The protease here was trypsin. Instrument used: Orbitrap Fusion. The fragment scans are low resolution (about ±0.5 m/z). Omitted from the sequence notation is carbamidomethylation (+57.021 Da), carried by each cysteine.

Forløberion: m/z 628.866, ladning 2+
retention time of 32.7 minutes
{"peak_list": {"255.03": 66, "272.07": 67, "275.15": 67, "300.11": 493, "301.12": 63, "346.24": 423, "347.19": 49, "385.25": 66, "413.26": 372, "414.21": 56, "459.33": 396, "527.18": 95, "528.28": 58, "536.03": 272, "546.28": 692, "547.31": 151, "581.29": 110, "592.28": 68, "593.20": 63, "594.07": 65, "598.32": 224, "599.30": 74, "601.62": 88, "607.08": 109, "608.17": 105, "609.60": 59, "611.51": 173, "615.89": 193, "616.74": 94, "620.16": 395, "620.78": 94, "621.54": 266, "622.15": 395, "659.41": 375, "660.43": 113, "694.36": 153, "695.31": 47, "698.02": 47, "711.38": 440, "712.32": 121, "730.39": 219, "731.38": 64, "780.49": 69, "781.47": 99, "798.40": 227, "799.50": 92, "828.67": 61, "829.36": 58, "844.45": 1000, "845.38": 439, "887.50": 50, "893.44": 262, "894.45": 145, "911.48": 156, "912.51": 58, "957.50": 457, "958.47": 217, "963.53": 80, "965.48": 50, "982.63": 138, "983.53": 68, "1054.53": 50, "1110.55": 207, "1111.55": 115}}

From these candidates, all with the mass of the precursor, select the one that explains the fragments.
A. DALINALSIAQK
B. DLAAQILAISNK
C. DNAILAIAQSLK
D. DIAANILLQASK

DALINALSIAQK, choice A.

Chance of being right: 0.99
Explained peaks: 272.07 a3; 275.15 y2; 300.11 b3; 346.24 y3; 385.25 a4; 413.26 b4; 414.21 b4 M+1; 459.33 y4; 527.18 b5; 536.03 y10 2+; 546.28 y5; 547.31 y5 M+1; 581.29 b6-NH3; 598.32 b6; 599.30 b6 M+1; 620.16 precursor-H2O 2+; 659.41 y6; 660.43 y6 M+1; 694.36 b7-NH3; 695.31 b7-NH3 M+1; 711.38 b7; 712.32 b7 M+1; 730.39 y7; 731.38 y7 M+1; 780.49 b8-H2O; 781.47 b8-NH3; 798.40 b8; 799.50 b8 M+1; 844.45 y8; 845.38 y8 M+1; 893.44 b9-H2O; 911.48 b9; 912.51 b9 M+1; 957.50 y9; 958.47 y9 M+1; 965.48 b10-NH3; 982.63 b10; 983.53 b10 M+1; 1110.55 b11; 1111.55 b11 M+1